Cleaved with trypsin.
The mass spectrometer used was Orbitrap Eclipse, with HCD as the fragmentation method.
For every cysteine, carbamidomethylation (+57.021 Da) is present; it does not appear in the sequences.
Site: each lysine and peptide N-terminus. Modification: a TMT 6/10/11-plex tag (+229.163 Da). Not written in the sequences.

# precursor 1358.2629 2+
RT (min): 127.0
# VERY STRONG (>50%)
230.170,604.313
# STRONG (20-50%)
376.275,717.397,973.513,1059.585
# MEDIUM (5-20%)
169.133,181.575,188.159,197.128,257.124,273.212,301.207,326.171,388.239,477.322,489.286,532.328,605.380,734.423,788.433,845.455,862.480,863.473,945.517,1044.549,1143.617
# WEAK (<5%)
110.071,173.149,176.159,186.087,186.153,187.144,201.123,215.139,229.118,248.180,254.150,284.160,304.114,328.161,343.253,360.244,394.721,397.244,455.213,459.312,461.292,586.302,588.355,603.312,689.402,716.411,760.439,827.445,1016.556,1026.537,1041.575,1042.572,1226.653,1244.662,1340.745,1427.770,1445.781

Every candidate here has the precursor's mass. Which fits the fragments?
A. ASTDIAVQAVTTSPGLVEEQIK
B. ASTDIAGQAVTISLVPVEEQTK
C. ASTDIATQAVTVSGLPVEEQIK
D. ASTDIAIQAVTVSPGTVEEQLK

B
The b and y ions that match come to 7 for A, 17 for B, 7 for C and 7 for D.

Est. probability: 0.99
Explained peaks:
604.313,b4
230.170,cleaved tag
717.397,b5
1059.585,y7
973.513,b8
376.275,y1
788.433,b6
1044.549,b9
301.207,b1
845.455,b7
477.322,y2
388.239,b2
273.212,a1
1143.617,b10
863.473,y5
605.380,y3
945.517,a8
169.133,internal VP-CO
734.423,y4
489.286,b3
257.124,internal AGQ
197.128,internal VP
326.171,internal PVE
455.213,internal PVEE
1226.653,b11-H2O
360.244,a2
689.402,a5
201.123,internal VT
461.292,a3
186.087,internal GQ
187.144,internal TI-CO
1016.556,a9
1244.662,b11
716.411,y4-H2O
586.302,b4-H2O
328.161,internal AGQA
1042.572,y7-H2O iso1
588.355,y3-NH3
459.312,y2-H2O
397.244,internal SLVP
304.114,internal STD
229.118,internal DI
1026.537,b9-H2O
215.139,internal TI
1041.575,y7-H2O
760.439,a6
827.445,b7-H2O